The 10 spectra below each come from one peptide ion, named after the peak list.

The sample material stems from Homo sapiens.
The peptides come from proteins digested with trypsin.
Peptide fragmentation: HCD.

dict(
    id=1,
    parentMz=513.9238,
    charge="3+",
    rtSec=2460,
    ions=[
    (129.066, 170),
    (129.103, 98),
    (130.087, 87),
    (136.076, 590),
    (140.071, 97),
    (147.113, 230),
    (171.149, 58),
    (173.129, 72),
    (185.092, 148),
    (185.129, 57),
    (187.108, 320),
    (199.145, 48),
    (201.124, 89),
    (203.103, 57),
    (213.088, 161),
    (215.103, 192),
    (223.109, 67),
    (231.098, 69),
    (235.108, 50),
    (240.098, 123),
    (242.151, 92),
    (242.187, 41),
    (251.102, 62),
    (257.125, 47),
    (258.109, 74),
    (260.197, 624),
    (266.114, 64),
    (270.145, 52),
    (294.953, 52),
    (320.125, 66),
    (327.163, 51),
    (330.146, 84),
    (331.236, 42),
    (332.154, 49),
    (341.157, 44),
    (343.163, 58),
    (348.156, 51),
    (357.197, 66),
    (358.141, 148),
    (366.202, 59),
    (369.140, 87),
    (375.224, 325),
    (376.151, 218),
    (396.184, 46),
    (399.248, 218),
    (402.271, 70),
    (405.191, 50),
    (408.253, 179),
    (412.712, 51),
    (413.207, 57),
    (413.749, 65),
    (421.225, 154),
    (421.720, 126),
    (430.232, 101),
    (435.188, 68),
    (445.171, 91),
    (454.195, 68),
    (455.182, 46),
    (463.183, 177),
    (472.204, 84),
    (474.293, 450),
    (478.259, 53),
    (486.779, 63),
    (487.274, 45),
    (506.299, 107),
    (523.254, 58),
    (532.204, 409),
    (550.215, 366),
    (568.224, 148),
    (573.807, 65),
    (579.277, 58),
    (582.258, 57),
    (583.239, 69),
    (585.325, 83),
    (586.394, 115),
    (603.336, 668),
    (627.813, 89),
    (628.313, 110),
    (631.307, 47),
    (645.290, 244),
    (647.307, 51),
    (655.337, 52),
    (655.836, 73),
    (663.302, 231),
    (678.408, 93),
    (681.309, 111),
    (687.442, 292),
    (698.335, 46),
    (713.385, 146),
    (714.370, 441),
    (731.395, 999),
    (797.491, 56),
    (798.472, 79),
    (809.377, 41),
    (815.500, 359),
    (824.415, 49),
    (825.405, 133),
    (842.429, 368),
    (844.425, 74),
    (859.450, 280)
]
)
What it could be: {"ETYSSLQQEVDIK": "99%"}
Molecular formula: C66H106N16O26
Mass error: +2.0 ppm
Cleavages seen: 10 of 12
Protein: Kinesin-like protein KIF3B (KIF3B, O15066)
Explained peaks: 147.11 [y1] | 260.20 [y2] | 375.22 [y3] | 474.29 [y4] | 603.34 [y5] | 731.40 [y6] | 366.20 [y6++] | 859.45 [y7] | 430.23 [y7++] | 486.78 [y8++] | 573.81 [y10++] | 655.34 [y11++] | 231.10 [b2] | 568.22 [b5] | 681.31 [b6] | 809.38 [b7] | 129.10 [y1-H2O] | 130.09 [y1-NH3] | 242.19 [y2-H2O] | 585.33 [y5-H2O] | 713.39 [y6-H2O] | 714.37 [y6-NH3] | 357.20 [y6-H2O++] | 842.43 [y7-NH3] | 421.23 [y7-H2O++] | 421.72 [y7-NH3++] | 478.26 [y8-NH3++] | 213.09 [b2-H2O] | 376.15 [b3-H2O] | 463.18 [b4-H2O] | 550.22 [b5-H2O] | 663.30 [b6-H2O] | 203.10 [a2] | 173.13 [internal-SL-CO] | 187.11 [internal-VD-CO] | 201.12 [internal-SL] | 215.10 [internal-VD] | 223.11 [internal-YS-CO] | 240.10 [internal-QE-H2O] | 242.15 [internal-LQ] | 251.10 [internal-YS] | 257.13 [internal-QQ] | 258.11 [internal-QE] | 472.20 [internal-QEVD] | 136.08 [imm Y] | 655.84 [y11++ M+1]

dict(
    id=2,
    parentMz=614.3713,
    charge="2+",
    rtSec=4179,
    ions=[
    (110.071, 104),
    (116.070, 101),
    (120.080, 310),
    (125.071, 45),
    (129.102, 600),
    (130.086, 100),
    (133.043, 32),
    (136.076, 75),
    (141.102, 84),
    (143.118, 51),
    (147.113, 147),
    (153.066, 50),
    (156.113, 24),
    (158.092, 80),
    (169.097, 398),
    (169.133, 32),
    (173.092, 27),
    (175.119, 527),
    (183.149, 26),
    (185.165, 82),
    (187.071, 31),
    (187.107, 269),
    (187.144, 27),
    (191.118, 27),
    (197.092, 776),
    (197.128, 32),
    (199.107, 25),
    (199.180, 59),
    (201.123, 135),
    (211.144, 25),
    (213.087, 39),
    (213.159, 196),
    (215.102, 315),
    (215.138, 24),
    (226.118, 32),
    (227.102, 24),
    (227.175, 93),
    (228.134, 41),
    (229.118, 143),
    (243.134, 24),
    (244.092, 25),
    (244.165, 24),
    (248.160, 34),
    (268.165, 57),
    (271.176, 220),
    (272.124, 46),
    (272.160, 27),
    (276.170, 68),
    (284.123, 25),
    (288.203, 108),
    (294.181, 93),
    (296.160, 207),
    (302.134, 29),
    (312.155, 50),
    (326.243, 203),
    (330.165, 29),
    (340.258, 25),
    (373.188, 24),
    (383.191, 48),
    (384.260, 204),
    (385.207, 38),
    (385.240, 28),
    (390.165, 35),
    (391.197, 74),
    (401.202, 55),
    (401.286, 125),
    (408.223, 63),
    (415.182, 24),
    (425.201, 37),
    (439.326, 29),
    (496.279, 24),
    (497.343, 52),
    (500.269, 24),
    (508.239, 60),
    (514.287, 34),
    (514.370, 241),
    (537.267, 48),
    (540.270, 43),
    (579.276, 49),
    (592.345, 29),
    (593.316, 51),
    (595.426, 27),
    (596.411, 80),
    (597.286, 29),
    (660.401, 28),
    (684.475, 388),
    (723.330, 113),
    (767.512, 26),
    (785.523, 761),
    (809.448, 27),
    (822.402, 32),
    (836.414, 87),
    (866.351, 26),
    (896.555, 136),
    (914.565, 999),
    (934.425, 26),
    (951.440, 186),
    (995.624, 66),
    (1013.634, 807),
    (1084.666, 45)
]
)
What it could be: {"[Acetyl]-TAVETAVLLLR": "99%"}
Molecular formula: C55H98N14O17
Mass error: +3.8 ppm
Cleavages seen: 9 of 10
Protein: T-complex protein 1 subunit gamma (CCT3, P49368)
Explained peaks: 175.12 [y1] | 288.20 [y2] | 401.29 [y3] | 514.37 [y4] | 684.48 [y6] | 785.52 [y7] | 914.57 [y8] | 1013.63 [y9] | 1084.67 [y10] | 215.10 [b2] | 158.09 [y1-NH3] | 271.18 [y2-NH3] | 384.26 [y3-NH3] | 497.34 [y4-NH3] | 596.41 [y5-NH3] | 767.51 [y7-H2O] | 896.56 [y8-H2O] | 995.62 [y9-H2O] | 197.09 [b2-H2O] | 296.16 [b3-H2O] | 425.20 [b4-H2O] | 597.29 [b6-H2O] | 116.07 [a1] | 187.11 [a2] | 173.09 [internal-TA] | 185.17 [internal-VL-CO] | 199.18 [internal-LL-CO] | 201.12 [internal-VE-CO] | 213.16 [internal-VL] | 227.18 [internal-LL] | 229.12 [internal-VE] | 272.16 [internal-TAV] | 284.12 [internal-ETA-H2O] | 302.13 [internal-ETA] | 312.16 [internal-VET-H2O] | 326.24 [internal-VLL] | 330.17 [internal-VET] | 340.26 [internal-LLL] | 401.20 [internal-AVET] | 439.33 [internal-VLLL]

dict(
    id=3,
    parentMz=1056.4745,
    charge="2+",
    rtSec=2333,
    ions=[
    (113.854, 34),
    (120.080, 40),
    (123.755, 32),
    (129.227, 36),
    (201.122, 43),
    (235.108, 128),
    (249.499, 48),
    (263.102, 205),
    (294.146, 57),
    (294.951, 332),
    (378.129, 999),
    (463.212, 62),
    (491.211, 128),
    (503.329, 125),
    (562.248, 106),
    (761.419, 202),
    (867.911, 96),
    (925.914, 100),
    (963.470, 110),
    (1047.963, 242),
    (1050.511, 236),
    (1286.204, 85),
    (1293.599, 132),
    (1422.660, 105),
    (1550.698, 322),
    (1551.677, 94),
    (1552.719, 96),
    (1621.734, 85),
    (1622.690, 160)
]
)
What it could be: {"DFDIAEQNESSDEESLRK": "99%"}
Molecular formula: C86H134N24O38
Mass error: +2.5 ppm
Cleavages seen: 9 of 17
Protein: DnaJ homolog subfamily C member 1 (DNAJC1, Q96KC8)
Explained peaks: 503.33 [y4] | 761.42 [y6] | 963.47 [y8] | 1050.51 [y9] | 1293.60 [y11] | 1550.70 [y13] | 1621.73 [y14] | 867.91 [y15++] | 263.10 [b2] | 378.13 [b3] | 491.21 [b4] | 562.25 [b5] | 235.11 [a2] | 1047.96 [p-NH3++] | 201.12 [internal-SL] | 120.08 [imm F]

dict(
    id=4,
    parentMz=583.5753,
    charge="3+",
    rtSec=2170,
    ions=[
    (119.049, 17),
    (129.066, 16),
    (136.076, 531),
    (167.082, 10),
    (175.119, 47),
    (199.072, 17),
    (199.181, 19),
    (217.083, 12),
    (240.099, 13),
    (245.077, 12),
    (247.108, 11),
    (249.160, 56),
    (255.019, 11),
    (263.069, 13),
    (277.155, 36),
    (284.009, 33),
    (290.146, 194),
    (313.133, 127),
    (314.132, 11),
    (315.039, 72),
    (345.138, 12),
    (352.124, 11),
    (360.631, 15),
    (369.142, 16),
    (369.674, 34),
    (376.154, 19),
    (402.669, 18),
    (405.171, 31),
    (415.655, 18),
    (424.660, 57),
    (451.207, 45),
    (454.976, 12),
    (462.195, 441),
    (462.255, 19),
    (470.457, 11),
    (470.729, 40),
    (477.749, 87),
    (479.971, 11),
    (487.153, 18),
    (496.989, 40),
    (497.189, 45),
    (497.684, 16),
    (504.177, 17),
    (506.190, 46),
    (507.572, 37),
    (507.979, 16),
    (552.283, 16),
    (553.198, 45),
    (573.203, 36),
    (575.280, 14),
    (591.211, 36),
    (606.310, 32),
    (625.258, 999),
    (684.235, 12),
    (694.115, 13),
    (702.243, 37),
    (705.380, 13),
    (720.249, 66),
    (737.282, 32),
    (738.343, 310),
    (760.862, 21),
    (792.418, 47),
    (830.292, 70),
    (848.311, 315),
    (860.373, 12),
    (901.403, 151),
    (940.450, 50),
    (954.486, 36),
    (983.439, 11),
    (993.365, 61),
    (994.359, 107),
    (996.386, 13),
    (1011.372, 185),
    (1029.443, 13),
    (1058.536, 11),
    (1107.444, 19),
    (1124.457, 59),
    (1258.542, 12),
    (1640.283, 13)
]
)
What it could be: {"QMDESEQYLYGDDR": "99%"}
Molecular formula: C72H105N19O30S
Mass error: +2.6 ppm
Cleavages seen: 10 of 13
Protein: Kinesin-associated protein 3 (KIFAP3, Q92845)
Explained peaks: 175.12 [y1] | 290.15 [y2] | 405.17 [y3] | 462.20 [y4] | 625.26 [y5] | 313.13 [y5++] | 738.34 [y6] | 369.67 [y6++] | 901.40 [y7] | 451.21 [y7++] | 504.18 [b4] | 591.21 [b5] | 720.25 [b6] | 848.31 [b7] | 1011.37 [b8] | 1124.46 [b9] | 487.15 [b4-NH3] | 573.20 [b5-H2O] | 702.24 [b6-H2O] | 830.29 [b7-H2O] | 993.37 [b8-H2O] | 199.07 [internal-ES-H2O] | 217.08 [internal-ES] | 245.08 [internal-DE] | 249.16 [internal-YL-CO] | 277.16 [internal-YL] | 345.14 [internal-SEQ] | 136.08 [imm Y]

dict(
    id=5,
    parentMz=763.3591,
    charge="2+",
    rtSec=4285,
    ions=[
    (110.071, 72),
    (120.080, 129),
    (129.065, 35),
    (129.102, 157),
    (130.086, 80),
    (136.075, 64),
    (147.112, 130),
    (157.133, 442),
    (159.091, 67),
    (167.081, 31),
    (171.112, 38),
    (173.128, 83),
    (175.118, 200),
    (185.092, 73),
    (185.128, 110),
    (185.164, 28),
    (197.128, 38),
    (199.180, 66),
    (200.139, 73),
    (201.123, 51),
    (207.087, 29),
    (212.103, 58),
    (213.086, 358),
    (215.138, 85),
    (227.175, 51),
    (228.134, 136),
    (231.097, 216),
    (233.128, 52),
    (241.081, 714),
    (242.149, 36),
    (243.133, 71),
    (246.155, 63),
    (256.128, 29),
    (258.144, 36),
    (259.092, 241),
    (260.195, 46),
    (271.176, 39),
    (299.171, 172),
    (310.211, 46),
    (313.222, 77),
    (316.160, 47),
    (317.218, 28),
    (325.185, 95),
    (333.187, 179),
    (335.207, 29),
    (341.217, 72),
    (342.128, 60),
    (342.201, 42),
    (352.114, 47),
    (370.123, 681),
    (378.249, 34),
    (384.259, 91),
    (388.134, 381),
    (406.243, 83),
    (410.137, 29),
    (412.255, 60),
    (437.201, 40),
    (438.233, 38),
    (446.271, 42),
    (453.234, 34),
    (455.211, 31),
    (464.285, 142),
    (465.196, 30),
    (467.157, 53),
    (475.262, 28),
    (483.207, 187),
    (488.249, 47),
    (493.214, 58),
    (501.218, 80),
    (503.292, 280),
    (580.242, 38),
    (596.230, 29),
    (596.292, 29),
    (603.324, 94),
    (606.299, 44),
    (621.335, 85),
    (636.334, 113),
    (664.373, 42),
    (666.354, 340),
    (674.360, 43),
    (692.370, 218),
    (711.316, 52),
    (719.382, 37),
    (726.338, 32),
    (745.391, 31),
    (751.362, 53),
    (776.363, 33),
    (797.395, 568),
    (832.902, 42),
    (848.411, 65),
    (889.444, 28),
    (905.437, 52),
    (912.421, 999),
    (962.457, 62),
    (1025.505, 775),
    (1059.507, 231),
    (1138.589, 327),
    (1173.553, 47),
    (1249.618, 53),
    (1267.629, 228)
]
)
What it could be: {"[Acetyl]-SEELLDMYGISAR": "99%"}
Molecular formula: C65H104N16O24S
Mass error: -6.1 ppm
Cleavages seen: 11 of 12
Protein: Transketolase-like protein 1 (TKTL1, P51854)
Explained peaks: 175.12 [y1] | 246.16 [y2] | 333.19 [y3] | 446.27 [y4] | 503.29 [y5] | 666.35 [y6] | 797.40 [y7] | 912.42 [y8] | 1025.51 [y9] | 1138.59 [y10] | 1267.63 [y11] | 259.09 [b2] | 388.13 [b3] | 501.22 [b4] | 316.16 [y3-NH3] | 1249.62 [y11-H2O] | 241.08 [b2-H2O] | 370.12 [b3-H2O] | 483.21 [b4-H2O] | 596.29 [b5-H2O] | 711.32 [b6-H2O] | 231.10 [a2] | 171.11 [internal-GI] | 173.13 [internal-IS-CO] | 199.18 [internal-LL-CO] | 201.12 [internal-IS] | 215.14 [internal-EL-CO] | 227.18 [internal-LL] | 243.13 [internal-EL] | 258.14 [internal-GIS] | 342.20 [internal-LLD] | 410.14 [internal-DMY] | 467.16 [internal-DMYG] | 136.08 [imm Y]

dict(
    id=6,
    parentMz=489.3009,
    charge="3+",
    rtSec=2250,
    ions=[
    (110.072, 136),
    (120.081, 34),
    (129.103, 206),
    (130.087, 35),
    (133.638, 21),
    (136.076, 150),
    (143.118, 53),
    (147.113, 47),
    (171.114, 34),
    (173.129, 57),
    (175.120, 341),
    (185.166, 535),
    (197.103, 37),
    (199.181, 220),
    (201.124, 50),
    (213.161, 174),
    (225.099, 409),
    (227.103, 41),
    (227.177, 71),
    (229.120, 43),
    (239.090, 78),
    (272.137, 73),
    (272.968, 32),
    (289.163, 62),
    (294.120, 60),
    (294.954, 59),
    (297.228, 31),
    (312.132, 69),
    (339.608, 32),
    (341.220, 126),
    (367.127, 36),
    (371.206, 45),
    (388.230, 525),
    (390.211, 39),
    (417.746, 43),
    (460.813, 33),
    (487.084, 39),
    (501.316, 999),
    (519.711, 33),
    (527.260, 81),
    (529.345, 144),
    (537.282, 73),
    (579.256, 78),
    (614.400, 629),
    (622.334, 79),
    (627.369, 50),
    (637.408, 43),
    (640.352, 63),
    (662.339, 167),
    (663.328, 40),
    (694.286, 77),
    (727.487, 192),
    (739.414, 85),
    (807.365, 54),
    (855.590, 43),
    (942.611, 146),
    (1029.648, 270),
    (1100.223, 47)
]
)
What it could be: {"VLSHSSKIIIVNR": "99%"}
Molecular formula: C65H116N20O18
Mass error: +2.2 ppm
Cleavages seen: 10 of 12
Protein: 2-hydroxyacyl-CoA lyase 2 (ILVBL, A1L0T0)
Explained peaks: 175.12 [y1] | 289.16 [y2] | 388.23 [y3] | 501.32 [y4] | 614.40 [y5] | 727.49 [y6] | 855.59 [y7] | 942.61 [y8] | 1029.65 [y9] | 627.37 [y11++] | 213.16 [b2] | 739.41 [b7] | 272.14 [y2-NH3] | 371.21 [y3-NH3] | 417.75 [b8-H2O++] | 185.17 [a2] | 173.13 [internal-LS-CO] | 197.10 [internal-SH-CO] | 199.18 [internal-II-CO] | 201.12 [internal-LS] | 225.10 [internal-SH] | 227.18 [internal-II] | 294.12 [internal-SHS-H2O] | 312.13 [internal-SHS] | 110.07 [imm H]

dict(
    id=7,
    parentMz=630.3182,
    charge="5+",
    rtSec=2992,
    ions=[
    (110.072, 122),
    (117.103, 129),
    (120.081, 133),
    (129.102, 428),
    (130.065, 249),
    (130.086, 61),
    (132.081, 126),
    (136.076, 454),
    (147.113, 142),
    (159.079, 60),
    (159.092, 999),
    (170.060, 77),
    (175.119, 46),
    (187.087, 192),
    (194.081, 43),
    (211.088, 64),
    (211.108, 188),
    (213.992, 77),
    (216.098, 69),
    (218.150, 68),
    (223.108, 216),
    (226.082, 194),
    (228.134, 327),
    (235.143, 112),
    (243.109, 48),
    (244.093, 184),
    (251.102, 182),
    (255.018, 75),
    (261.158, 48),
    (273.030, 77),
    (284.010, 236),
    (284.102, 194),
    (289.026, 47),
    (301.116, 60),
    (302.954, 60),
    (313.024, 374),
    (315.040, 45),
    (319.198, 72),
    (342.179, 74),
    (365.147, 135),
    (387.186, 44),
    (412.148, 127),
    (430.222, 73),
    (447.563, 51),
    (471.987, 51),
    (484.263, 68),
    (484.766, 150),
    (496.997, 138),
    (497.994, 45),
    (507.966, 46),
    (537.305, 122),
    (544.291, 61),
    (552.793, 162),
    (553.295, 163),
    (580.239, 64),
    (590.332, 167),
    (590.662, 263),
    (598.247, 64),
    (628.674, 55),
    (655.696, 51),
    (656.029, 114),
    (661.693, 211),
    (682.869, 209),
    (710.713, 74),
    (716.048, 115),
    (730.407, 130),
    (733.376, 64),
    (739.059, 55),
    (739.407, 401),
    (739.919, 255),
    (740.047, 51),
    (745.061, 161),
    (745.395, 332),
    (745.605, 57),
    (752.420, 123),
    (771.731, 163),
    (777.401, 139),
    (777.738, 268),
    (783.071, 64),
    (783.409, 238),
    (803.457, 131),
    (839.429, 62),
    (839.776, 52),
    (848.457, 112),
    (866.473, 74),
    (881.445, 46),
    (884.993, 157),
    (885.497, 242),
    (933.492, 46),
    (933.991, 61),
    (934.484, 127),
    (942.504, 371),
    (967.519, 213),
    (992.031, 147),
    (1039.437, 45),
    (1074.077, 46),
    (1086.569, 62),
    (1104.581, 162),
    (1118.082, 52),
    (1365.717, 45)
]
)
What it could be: {"VQNEGSWNSYVDYKIFLHTNSKAFTAK": "99%"}
Molecular formula: C144H211N37O43
Mass error: +2.7 ppm
Cleavages seen: 19 of 26
Protein: Sorting nexin-11 (SNX11, Q9Y5W9)
Explained peaks: 147.11 [y1] | 218.15 [y2] | 319.20 [y3] | 537.31 [y5] | 752.42 [y7] | 866.47 [y8] | 967.52 [y9] | 484.26 [y9++] | 1104.58 [y10] | 552.79 [y10++] | 682.87 [y12++] | 739.41 [y13++] | 803.46 [y14++] | 884.99 [y15++] | 590.33 [y15+++] | 942.50 [y16++] | 628.67 [y16+++] | 992.03 [y17++] | 661.69 [y17+++] | 716.05 [y18+++] | 745.06 [y19+++] | 783.07 [y20+++] | 228.13 [b2] | 342.18 [b3] | 129.10 [y1-H2O] | 130.09 [y1-NH3] | 848.46 [y8-H2O] | 1086.57 [y10-H2O] | 730.41 [y13-H2O++] | 933.49 [y16-H2O++] | 933.99 [y16-NH3++] | 211.11 [b2-NH3] | 598.25 [b6-NH3] | 216.10 [internal-TN] | 223.11 [internal-SY-CO] | 226.08 [internal-NE-H2O] | 243.11 [internal-QN] | 244.09 [internal-NE] | 251.10 [internal-SY] | 261.16 [internal-IF] | 301.12 [internal-NEG] | 365.15 [internal-NSY] | 110.07 [imm H] | 120.08 [imm F] | 136.08 [imm Y] | 159.09 [imm W] | 553.30 [y10++ M+1] | 590.66 [y15+++ M+1] | 745.40 [y19+++ M+1] | 885.50 [y15++ M+1]

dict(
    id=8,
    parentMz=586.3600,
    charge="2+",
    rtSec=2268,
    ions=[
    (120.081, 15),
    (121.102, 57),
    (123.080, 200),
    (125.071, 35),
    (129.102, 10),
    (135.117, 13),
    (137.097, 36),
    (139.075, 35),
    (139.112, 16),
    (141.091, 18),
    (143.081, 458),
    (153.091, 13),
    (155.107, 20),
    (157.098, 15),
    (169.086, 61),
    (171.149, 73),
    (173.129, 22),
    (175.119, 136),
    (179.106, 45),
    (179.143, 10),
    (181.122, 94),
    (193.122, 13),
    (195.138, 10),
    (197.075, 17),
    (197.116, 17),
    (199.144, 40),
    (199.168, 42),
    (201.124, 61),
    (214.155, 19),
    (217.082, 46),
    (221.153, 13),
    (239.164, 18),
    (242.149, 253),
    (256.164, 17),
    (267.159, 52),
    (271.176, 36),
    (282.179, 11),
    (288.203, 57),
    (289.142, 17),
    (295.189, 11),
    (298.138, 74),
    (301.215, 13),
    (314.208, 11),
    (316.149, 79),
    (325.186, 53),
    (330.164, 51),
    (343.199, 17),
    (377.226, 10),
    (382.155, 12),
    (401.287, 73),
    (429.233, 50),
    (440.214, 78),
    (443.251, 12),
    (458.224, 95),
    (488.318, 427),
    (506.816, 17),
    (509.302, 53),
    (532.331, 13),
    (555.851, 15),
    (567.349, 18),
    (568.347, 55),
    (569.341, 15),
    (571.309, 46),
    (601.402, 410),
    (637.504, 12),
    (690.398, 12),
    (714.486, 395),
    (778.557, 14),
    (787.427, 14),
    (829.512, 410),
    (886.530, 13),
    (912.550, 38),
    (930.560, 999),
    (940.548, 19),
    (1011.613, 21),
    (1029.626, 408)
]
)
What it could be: {"[Carbamyl]-VVTDLISLIR": "90%"}
Molecular formula: C52H94N14O16
Mass error: +7.0 ppm
Cleavages seen: 9 of 9
Protein: Coilin (COIL, P38432)
Explained peaks: 175.12 [y1] | 288.20 [y2] | 401.29 [y3] | 488.32 [y4] | 601.40 [y5] | 714.49 [y6] | 829.51 [y7] | 930.56 [y8] | 1029.63 [y9] | 143.08 [b1] | 242.15 [b2] | 343.20 [b3] | 458.22 [b4] | 571.31 [b5] | 271.18 [y2-NH3] | 912.55 [y8-H2O] | 1011.61 [y9-H2O] | 325.19 [b3-H2O] | 440.21 [b4-H2O] | 214.16 [a2] | 173.13 [internal-VT-CO] | 201.12 [internal-VT] | 217.08 [internal-TD] | 298.14 [internal-VTD-H2O] | 314.21 [internal-LIS] | 316.15 [internal-VTD] | 330.16 [internal-TDL] | 429.23 [internal-VTDL] | 443.25 [internal-TDLI]

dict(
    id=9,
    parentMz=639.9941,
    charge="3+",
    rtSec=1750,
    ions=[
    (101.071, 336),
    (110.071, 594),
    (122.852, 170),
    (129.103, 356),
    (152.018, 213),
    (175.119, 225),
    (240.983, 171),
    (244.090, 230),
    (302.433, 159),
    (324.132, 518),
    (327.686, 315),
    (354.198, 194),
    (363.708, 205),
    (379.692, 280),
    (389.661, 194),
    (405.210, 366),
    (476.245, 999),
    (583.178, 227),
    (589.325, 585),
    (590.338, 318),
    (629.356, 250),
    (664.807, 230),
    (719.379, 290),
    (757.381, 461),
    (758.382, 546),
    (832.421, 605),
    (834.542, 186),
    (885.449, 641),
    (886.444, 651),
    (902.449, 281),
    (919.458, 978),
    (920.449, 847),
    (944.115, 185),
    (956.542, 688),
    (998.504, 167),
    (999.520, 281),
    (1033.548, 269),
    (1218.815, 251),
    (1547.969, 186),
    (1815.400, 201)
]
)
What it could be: {"KATQQAEQLSNELATER selected as M+1": "90%"}
Molecular formula: C78H133N25O31
Cleavages seen: 8 of 16
Protein: Myosin-11 (MYH11, P35749)
Explained peaks: 175.12 [y1] | 405.21 [y3] | 476.25 [y4] | 589.33 [y5] | 832.42 [y7] | 919.46 [y8] | 757.38 [b7] | 885.45 [b8] | 886.44 [y16-NH3++] | 101.07 [imm Q] | 758.38 [b7 M+1]

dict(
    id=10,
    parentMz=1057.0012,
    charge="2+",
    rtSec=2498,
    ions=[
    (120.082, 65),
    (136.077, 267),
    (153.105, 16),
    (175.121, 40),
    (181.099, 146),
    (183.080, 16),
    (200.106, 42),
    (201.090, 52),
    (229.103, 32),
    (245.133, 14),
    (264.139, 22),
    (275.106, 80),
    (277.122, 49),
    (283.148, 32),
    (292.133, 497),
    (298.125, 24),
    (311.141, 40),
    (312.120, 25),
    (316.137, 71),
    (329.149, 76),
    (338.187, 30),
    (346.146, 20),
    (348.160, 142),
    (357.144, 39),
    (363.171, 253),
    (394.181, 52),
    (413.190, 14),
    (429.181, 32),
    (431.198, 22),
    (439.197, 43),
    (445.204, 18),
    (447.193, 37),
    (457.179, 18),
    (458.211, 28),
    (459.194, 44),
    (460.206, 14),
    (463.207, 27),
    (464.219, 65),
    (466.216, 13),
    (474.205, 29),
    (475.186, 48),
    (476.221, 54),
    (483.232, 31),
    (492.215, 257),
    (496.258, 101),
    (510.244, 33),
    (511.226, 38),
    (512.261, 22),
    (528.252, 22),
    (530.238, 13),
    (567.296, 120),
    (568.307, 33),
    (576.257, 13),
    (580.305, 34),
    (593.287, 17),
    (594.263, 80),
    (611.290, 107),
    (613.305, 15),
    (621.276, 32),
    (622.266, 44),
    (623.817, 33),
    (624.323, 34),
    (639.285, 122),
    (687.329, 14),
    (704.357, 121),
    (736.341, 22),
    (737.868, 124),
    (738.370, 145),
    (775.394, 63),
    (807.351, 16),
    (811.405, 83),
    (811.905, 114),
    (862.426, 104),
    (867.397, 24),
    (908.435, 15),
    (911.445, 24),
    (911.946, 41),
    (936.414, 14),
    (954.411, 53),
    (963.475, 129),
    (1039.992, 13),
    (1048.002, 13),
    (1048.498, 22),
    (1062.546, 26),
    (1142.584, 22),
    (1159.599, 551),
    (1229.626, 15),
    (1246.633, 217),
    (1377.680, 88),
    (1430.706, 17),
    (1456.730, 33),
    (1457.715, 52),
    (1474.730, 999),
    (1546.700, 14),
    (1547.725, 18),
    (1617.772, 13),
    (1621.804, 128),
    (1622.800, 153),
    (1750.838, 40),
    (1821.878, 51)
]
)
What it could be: {"YQAEFPMSPVTSAHAGTYR": "99%"}
Molecular formula: C94H137N25O29S
Mass error: +6.8 ppm
Cleavages seen: 16 of 18
Explained peaks: 175.12 [y1] | 338.19 [y2] | 496.26 [y4] | 567.30 [y5] | 704.36 [y6] | 775.39 [y7] | 862.43 [y8] | 963.48 [y9] | 1062.55 [y10] | 1159.60 [y11] | 580.31 [y11++] | 1246.63 [y12] | 623.82 [y12++] | 1377.68 [y13] | 1474.73 [y14] | 737.87 [y14++] | 1621.80 [y15] | 811.41 [y15++] | 1750.84 [y16] | 1821.88 [y17] | 911.45 [y17++] | 292.13 [b2] | 363.17 [b3] | 492.22 [b4] | 639.29 [b5] | 736.34 [b6] | 954.41 [b8] | 687.33 [y6-NH3] | 1456.73 [y14-H2O] | 1457.72 [y14-NH3] | 275.11 [b2-NH3] | 346.15 [b3-NH3] | 474.21 [b4-H2O] | 475.19 [b4-NH3] | 621.28 [b5-H2O] | 264.14 [a2] | 464.22 [a4] | 611.29 [a5] | 1048.00 [p-H2O++] | 1048.50 [p-NH3++] | 183.08 [internal-AE-H2O] | 200.11 [internal-QA] | 201.09 [internal-AE] | 229.10 [internal-PM] | 245.13 [internal-FP] | 277.12 [internal-EF] | 298.13 [internal-PMS-H2O] | 311.14 [internal-QAE-H2O] | 316.14 [internal-PMS] | 329.15 [internal-QAE] | 348.16 [internal-AEF] | 413.19 [internal-PMSP] | 463.21 [internal-FPMS] | 476.22 [internal-QAEF] | 512.26 [internal-PMSPV] | 613.31 [internal-PMSPVT] | 120.08 [imm F] | 136.08 [imm Y] | 624.32 [y12++ M+1] | 738.37 [y14++ M+1] | 811.91 [y15++ M+1] | 911.95 [y17++ M+1] | 1622.80 [y15 M+1]